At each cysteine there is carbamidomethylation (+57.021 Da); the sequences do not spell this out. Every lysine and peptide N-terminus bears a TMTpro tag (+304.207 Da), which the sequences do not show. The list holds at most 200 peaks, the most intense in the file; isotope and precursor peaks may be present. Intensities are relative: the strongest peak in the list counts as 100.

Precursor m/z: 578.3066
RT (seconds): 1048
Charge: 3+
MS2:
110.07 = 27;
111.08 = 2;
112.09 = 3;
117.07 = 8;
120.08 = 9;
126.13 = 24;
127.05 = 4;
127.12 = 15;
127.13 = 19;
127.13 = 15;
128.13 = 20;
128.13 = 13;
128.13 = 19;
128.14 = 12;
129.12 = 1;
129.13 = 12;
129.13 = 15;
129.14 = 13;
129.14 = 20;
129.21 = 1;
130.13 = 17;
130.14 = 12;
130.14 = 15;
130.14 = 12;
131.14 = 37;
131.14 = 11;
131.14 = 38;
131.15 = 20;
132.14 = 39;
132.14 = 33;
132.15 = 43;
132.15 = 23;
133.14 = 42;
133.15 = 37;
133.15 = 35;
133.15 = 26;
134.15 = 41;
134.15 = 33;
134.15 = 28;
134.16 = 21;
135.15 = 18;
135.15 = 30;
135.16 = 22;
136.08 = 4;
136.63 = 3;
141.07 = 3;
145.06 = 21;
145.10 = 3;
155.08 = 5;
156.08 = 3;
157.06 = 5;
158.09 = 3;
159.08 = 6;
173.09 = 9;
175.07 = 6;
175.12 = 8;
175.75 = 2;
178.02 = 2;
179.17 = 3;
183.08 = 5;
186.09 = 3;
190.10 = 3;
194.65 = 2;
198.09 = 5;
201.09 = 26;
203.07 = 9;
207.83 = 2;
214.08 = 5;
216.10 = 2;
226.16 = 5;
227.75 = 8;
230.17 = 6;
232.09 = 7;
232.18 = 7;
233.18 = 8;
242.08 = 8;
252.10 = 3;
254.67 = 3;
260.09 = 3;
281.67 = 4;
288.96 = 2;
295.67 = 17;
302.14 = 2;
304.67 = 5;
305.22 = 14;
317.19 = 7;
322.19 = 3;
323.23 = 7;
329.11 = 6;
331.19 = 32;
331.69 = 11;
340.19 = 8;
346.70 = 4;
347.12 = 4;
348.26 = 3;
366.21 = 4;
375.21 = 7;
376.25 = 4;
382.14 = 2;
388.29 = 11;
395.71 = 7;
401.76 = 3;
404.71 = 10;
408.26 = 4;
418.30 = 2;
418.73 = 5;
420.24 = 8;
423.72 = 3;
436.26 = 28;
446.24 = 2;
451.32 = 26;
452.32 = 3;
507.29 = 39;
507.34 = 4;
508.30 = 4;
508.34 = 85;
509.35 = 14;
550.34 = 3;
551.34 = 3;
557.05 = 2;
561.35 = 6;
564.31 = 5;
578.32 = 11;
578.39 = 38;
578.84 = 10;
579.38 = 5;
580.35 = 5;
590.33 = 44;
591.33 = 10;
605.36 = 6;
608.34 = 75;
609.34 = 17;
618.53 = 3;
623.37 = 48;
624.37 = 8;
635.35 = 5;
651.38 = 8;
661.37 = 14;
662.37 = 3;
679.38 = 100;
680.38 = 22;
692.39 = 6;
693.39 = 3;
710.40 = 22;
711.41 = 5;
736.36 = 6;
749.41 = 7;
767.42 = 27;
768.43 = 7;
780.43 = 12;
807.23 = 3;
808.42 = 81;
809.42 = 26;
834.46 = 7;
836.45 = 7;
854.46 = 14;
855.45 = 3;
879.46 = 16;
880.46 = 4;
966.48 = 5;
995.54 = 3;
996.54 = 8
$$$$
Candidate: MATAEASGSDGK
Probability: 0.99
Competing matches: none
Chemical formula: C59[13C]14H123N15[15N]4O26S | Calculated monoisotopic mass: 1731.8958 Da | Mass error: +1.2 ppm | Explained intensity: 82% | Source protein: Cytochrome b5 type B (CYB5B, O43169) | Location: 5-16 | Measured neutral mass: 1731.898 Da | Specificity: one end was not made by the enzyme | Order not shown by the fragments: none
Annotated peaks:
  679.38 b4
  508.34 y2
  808.42 b5
  608.34 b3
  623.37 y3
  590.33 b3-H2O
  132.15 reporter ion
  133.14 reporter ion
  134.15 reporter ion
  132.14 reporter ion
  507.29 b2
  131.14 reporter ion
  131.14 reporter ion
  133.15 reporter ion
  133.15 reporter ion
  134.15 reporter ion
  132.14 reporter ion
  135.15 reporter ion
  436.26 b1
  134.15 reporter ion
  767.42 y5
  451.32 y1
  133.15 reporter ion
  809.42 b5 isotope
  201.09 internal AE
  126.13 reporter ion
  132.15 reporter ion
  710.40 y4
  135.16 reporter ion
  680.38 b4 isotope
  145.06 internal SG
  134.16 reporter ion
  131.15 reporter ion
  128.13 reporter ion
  129.14 reporter ion
  127.13 reporter ion
  128.13 reporter ion
  135.15 reporter ion
  609.34 b3 isotope
  130.13 reporter ion
  879.46 b6
  130.14 reporter ion
  127.12 reporter ion
  127.13 reporter ion
  129.13 reporter ion
  509.35 y2 isotope
  854.46 y6
  305.22 intact tag
  661.37 b4-H2O
  129.14 reporter ion
  128.13 reporter ion
  129.13 reporter ion
  130.14 reporter ion
  128.14 reporter ion
  130.14 reporter ion
  780.43 a5
  131.14 reporter ion
  591.33 b3-H2O isotope
  203.07 internal SD
  173.09 internal AT
  117.07 internal SG-CO
  624.37 y3 isotope
  651.38 a4
  242.08 internal GSD-H2O
  375.21 y5-H2O++
  768.43 y5 isotope
  232.09 internal SGS
  836.45 y6-H2O
  749.41 y5-H2O
  159.08 internal AS
  605.36 y3-H2O
  175.07 internal SD-CO
  692.39 y4-H2O
  198.09 internal ASG-H2O
  214.08 internal SGS-H2O
  580.35 a3
  966.48 b7
  711.41 y4 isotope
  155.08 internal AT-H2O
  418.73 y6-H2O++
  183.08 internal AE-H2O
  226.16 y1++
  347.12 internal SGSD
  346.70 y4-H2O++
  127.05 internal SG-H2O
  408.26 a1
  508.30 b2 isotope
  880.46 b6 isotope
  452.32 y1 isotope
  855.45 y6 isotope
  145.10 internal AT-CO
  662.37 b4-H2O isotope
  254.67 y2++
  260.09 internal GSD
  141.07 internal AS-H2O
  216.10 internal ASG
  302.14 internal TAE

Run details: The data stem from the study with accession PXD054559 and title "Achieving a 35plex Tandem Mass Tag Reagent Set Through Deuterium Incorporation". Source organism: Homo sapiens. The sample: material: cells. The peptides result from digestion with trypsin. Frag. method: HCD.